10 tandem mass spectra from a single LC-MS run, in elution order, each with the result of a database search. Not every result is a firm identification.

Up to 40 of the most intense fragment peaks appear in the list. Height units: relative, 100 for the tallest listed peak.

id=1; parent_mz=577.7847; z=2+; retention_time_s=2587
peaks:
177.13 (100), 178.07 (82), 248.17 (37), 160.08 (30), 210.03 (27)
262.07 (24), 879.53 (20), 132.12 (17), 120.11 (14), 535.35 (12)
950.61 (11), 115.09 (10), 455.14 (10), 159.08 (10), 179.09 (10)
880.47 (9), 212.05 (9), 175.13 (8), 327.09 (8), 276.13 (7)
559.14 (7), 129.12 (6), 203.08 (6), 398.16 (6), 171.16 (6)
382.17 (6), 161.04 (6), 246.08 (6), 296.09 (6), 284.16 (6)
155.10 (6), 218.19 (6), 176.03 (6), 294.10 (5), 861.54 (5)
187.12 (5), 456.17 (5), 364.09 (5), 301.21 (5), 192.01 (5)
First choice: KFGDSNTVMR
Estimated probability: 0.45
Runners-up: none of these - 0.55
Peak identities: a2 248.17; y8 879.53; F immonium 120.11; b5 535.35; y8 M+1 880.47; y1 175.13; b2 276.13; y8-H2O 861.54

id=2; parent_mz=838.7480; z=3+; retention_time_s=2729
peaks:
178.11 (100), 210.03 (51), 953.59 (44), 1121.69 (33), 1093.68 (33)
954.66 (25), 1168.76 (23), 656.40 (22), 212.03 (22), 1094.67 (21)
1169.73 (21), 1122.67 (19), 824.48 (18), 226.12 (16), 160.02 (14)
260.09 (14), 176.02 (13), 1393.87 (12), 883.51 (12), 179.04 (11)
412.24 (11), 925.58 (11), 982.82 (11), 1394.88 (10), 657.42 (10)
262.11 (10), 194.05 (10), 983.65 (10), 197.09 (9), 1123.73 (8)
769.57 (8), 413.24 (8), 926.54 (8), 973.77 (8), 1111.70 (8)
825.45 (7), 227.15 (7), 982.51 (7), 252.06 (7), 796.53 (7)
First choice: no reliable match

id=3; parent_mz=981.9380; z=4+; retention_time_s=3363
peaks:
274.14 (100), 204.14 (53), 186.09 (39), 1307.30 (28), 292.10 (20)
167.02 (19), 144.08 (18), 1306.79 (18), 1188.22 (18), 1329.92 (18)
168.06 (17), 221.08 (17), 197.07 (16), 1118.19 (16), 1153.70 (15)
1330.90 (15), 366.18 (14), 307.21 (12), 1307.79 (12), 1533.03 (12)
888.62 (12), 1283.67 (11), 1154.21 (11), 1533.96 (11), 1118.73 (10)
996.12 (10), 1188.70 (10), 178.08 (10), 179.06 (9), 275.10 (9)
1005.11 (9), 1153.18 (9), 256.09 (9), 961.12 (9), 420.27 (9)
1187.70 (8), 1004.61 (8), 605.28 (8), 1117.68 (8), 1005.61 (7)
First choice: no confident match

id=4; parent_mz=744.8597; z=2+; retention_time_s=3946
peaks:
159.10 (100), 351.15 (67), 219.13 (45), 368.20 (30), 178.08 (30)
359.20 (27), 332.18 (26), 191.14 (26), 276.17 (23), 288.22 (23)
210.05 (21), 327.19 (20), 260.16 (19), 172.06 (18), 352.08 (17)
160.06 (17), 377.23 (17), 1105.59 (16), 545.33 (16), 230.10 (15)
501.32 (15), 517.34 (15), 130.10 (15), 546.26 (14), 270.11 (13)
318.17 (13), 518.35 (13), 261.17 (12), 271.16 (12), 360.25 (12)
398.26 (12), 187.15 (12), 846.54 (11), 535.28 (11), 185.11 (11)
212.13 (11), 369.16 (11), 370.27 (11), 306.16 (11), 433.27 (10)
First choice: GNVLEC(+57.02)LQDGERV
Estimated probability: 0.45
Runners-up: none of these - 0.55
Peak identities: b2 172.06; y9 1105.59

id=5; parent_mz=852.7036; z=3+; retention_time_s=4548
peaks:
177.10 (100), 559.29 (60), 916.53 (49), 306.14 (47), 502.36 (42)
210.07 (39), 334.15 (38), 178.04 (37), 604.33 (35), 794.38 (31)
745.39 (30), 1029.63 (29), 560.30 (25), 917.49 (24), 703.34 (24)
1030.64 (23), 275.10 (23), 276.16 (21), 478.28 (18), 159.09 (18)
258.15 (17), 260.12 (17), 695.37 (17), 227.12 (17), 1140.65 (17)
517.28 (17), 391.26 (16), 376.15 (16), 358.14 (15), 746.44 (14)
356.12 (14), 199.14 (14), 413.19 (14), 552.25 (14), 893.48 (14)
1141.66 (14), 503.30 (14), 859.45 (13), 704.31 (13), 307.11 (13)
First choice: (+57.02)-FEGSGC(+57.02)VVC(+57.02)NTMQLGNWGPEEK
Estimated probability: 0.75
Runners-up: none of these - 0.25
Peak identities: a1 177.10; y5 559.29; y8 916.53; a2 306.14; y4 502.36; b2 334.15; b7 794.38; y6 745.39; y9 1029.63; y5 M+1 560.30; y8 M+1 917.49; y9 M+1 1030.64; b4 478.28; W immonium 159.09; y2-H2O 258.15; b6 or y12^2 695.37; y10-NH3 1140.65; b5-H2O 517.28; b3 391.26; y6 M+1 746.44; b8 893.48; y10-NH3 M+1 1141.66; y4 M+1 503.30; y7 859.45

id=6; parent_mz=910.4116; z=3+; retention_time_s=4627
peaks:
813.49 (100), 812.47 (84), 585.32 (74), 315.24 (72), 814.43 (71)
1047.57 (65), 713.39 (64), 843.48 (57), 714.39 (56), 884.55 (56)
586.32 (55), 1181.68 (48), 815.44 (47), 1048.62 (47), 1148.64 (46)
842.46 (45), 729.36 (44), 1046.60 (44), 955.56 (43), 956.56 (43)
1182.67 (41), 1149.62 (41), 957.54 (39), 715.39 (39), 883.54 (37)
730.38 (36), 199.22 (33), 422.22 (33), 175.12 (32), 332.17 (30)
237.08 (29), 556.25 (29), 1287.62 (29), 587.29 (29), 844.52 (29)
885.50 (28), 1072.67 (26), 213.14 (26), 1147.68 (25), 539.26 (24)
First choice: (+57.02)-VASPGETNANQTLTNDVDFDSFSDK
Estimated probability: 0.40
Runners-up: none of these - 0.60
Peak identities: b8 813.49; b3 315.24; b9 884.55

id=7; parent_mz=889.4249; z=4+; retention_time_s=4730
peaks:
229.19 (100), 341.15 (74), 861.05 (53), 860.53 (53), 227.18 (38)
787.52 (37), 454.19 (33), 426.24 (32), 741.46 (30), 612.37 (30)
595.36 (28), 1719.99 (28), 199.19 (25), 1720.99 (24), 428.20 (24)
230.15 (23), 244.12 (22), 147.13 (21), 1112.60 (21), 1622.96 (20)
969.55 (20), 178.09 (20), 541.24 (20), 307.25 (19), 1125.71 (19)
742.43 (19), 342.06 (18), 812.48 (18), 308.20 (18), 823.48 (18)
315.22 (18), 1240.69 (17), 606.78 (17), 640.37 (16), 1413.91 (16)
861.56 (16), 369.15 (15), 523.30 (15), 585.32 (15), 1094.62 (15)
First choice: SH(+57.02)C(+57.02)IAEVDKDAVPENLPPLTADFAEDKEVC(+57.02)K
Estimated probability: 0.25
Runners-up: SHC(+57.02)IAE(+57.02)VDKDAVPENLPPLTADFAEDKEVC(+57.02)K - 0.05; none of these - 0.70
Peak identities, taking the likeliest candidate: y15^2 860.53; y7^2 454.19; y15 1719.99; y15 M+1 1720.99; y1 147.13; y14 1622.96; b8 969.55; y2 307.25; y9 1125.71; y10 1240.69

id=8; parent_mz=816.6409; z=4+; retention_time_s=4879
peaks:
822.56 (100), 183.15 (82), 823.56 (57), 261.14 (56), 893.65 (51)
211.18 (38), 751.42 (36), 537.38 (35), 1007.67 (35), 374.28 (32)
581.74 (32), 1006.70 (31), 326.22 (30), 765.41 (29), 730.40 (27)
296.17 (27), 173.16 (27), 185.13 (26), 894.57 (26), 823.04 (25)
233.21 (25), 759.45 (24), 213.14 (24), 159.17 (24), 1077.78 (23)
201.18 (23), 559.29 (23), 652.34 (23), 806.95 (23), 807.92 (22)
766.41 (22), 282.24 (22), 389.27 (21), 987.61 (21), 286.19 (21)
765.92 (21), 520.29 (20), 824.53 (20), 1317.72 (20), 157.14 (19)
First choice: LDPIAGYKEPAC(+57.02)DDPDTEQAALAAVDYINK
Estimated probability: 0.90
Runners-up: none close
Peak identities: y7 822.56; y2 261.14; y8 893.65; b2-H2O 211.18; y6 751.42; y4 537.38; y3 374.28; y9 1006.70; b3 326.22; b7 730.40; y8 M+1 894.57; y10 1077.78; a2 201.18; y5 652.34; b9 987.61; y4-NH3 520.29

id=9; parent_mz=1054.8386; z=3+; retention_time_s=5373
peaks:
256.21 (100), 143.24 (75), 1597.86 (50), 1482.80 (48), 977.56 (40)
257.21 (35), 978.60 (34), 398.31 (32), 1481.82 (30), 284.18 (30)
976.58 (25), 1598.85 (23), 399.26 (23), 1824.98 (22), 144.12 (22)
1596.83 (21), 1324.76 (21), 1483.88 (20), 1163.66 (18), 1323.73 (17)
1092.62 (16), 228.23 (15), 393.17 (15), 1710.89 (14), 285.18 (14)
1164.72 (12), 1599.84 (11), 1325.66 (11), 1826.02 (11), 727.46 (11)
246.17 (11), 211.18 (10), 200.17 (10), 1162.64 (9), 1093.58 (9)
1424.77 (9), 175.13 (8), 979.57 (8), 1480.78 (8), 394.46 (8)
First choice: MGPLGLDHM(+15.99)ASSIERMGQTMERIGSGVER picked at isotope +1
Estimated probability: 0.20
Runners-up: MGPLGLDHMASSIERMGQTM(+15.99)ERIGSGVER picked at isotope +1 - 0.15; MGPLGLDHMASSIERM(+15.99)GQTMERIGSGVER picked at isotope +1 - 0.15; M(+15.99)GPLGLDHMASSIERMGQTMERIGSGVER picked at isotope +1 - 0.05; none of these - 0.45
Peak identities, taking the likeliest candidate: b4^2 200.17; y1 175.13

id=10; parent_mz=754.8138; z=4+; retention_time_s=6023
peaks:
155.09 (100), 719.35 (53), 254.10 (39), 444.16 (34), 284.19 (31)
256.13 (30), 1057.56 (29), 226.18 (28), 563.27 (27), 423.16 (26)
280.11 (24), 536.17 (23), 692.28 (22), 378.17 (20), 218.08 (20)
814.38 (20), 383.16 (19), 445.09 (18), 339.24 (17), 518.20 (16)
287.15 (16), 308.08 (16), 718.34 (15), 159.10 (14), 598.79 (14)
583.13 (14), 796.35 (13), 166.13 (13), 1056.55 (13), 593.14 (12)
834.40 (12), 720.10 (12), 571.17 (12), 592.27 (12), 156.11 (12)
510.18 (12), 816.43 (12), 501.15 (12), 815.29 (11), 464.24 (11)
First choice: GC(+57.02)TTSSDC(+57.02)DSGFLSFNDGPESNIGSTM(+15.99)R picked at isotope +1
Estimated probability: 0.55
Runners-up: none of these - 0.45
Peak identities: b5^2 254.10; y5^2 284.19; y3 423.16; b2 218.08; y15^2 814.38; y4 510.18

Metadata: For digestion, trypsin was used. Fragmentation technique: HCD. Fragment tolerance: 0.5 m/z.